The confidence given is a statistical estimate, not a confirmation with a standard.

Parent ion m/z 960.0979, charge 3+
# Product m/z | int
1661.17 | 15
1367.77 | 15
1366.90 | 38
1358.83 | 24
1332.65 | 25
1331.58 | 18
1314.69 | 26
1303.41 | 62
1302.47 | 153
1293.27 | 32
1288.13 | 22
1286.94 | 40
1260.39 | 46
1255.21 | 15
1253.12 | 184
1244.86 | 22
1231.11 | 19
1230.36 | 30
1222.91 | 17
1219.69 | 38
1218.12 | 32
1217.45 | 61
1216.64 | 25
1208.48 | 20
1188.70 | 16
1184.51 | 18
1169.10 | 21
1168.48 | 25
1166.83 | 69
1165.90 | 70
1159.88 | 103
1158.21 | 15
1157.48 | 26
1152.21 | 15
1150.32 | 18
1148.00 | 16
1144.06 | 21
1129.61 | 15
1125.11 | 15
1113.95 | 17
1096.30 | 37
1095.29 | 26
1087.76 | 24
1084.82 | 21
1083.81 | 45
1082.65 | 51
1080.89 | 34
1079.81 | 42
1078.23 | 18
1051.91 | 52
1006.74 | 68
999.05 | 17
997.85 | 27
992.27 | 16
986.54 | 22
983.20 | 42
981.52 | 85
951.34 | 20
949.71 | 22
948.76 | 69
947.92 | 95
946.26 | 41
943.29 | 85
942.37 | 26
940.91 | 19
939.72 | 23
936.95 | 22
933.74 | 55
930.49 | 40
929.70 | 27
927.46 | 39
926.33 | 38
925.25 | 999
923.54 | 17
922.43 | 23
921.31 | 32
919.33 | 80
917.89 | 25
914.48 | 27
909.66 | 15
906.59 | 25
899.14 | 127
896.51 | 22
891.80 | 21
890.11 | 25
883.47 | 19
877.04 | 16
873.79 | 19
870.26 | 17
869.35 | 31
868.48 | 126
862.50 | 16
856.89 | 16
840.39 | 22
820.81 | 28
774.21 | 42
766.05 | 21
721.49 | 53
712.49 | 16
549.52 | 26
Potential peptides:
  TC(+71.04)VADESHAGC(+57.02)EKSLHTLFGDELC(+57.02)K: 0.70
Observed mass: 2877.272 Da
Identified fragments: 868.48 is y7; 981.52 is y8; 1082.65 is y9; 1219.69 is y10; 1332.65 is y11; 919.33 is y15²⁺; 947.92 is y16²⁺; 983.20 is y17²⁺; 1095.29 is y19²⁺; 1159.88 is y20²⁺; 1302.47 is y23²⁺; 914.48 is b8; 899.14 is b16²⁺; 1079.81 is b19²⁺; 1230.36 is b22²⁺; 1366.90 is b24²⁺; 1314.69 is y11-H2O; 896.51 is b8-H2O; 869.35 is y7 M+1; 1083.81 is y9 M+1

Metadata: The sample was taken from Staphylococcus aureus. Sample details: genotype: srtA deletion; treatment: albumin bait; extract: albumin pull-down. Peptides were produced with trypsin as the protease. Instrument used: LTQ Orbitrap Elite. Fragmentation used: CID. Fragment masses are of low resolution, good to about 0.5 m/z.